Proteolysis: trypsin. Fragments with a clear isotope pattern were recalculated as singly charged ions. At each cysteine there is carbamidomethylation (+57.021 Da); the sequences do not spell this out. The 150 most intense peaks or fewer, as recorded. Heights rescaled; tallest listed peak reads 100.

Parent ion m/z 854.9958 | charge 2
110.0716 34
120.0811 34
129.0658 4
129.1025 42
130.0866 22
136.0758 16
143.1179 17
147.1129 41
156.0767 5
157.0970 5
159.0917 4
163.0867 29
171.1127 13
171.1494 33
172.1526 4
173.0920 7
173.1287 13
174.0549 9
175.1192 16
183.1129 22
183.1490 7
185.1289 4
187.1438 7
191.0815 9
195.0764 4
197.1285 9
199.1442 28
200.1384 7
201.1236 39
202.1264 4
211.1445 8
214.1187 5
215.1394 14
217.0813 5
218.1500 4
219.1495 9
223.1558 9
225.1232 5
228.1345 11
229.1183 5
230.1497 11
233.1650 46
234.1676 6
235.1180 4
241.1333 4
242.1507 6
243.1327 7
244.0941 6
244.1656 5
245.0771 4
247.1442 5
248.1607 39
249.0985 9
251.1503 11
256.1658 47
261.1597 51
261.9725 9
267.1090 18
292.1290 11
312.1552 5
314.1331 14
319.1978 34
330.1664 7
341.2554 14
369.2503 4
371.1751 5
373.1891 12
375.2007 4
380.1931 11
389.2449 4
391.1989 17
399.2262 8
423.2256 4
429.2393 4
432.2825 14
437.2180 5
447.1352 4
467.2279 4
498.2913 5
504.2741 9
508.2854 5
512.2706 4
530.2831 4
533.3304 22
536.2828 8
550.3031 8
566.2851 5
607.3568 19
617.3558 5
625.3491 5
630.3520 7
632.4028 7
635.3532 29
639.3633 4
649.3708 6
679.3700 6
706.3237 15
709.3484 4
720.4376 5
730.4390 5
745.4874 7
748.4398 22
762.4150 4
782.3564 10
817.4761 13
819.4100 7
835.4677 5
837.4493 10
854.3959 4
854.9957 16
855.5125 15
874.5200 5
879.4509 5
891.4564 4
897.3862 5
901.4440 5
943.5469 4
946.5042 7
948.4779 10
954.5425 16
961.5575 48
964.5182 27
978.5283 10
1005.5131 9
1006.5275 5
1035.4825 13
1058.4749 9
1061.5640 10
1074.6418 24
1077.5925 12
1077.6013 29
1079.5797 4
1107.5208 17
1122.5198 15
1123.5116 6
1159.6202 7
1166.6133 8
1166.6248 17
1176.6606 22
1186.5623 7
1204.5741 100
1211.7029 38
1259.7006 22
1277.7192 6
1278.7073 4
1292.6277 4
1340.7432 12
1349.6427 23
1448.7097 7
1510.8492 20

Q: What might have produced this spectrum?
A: VVGIEHISELVTLATK (0.99)

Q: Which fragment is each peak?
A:
| m/z | ion |
|---|---|
| 147.1129 | y1 |
| 248.1607 | y2 |
| 319.1978 | y3 |
| 432.2825 | y4 |
| 533.3304 | y5 |
| 632.4028 | y6 |
| 745.4874 | y7 |
| 874.5200 | y8 |
| 961.5575 | y9 |
| 1074.6418 | y10 |
| 1211.7029 | y11 |
| 1340.7432 | y12 |
| 1510.8492 | y14 |
| 199.1442 | b2 |
| 256.1658 | b3 |
| 369.2503 | b4 |
| 498.2913 | b5 |
| 635.3532 | b6 |
| 748.4398 | b7 |
| 835.4677 | b8 |
| 964.5182 | b9 |
| 1077.5925 | b10 |
| 1176.6606 | b11 |
| 1277.7192 | b12 |
| 639.3633 | b12^2+ |
| 129.1025 | y1-H2O |
| 130.0866 | y1-NH3 |
| 230.1497 | y2-H2O |
| 943.5469 | y9-H2O |
| 946.5042 | b9-H2O |
| 1259.7006 | b12-H2O |
| 630.3520 | b12-H2O^2+ |
| 171.1494 | a2 |
| 341.2554 | a4 |
| 607.3568 | a6 |
| 720.4376 | a7 |
| 854.9957 | precursor^2+ |
| 312.1552 | int(ISE-H2O) |
| 330.1664 | int(ISE) |
| 380.1931 | int(IEH) |
| 399.2262 | int(VGIE) |
| 437.2180 | int(GIEH) |
| 467.2279 | int(EHIS) |
| 110.0716 | imm. H |
| 172.1526 | a2 13C |

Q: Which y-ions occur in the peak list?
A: y1, y2, y3, y4, y5, y6, y7, y8, y9, y10, y11, y12 and y14.

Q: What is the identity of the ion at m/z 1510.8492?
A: Ion y14 is the peak at m/z 1510.8492: the last 14 residues (GIEHISELVTLATK), charge 1+.

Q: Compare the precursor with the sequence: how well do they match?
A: Calculation gives m/z 854.9958, hence an error of 0.0 ppm.

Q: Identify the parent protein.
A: Protein-L-isoaspartate O-methyltransferase (LOC118265339, A0A9R0EH50, Spodoptera frugiperda), residues 106 to 121 (other genes whose proteins hold it: 1).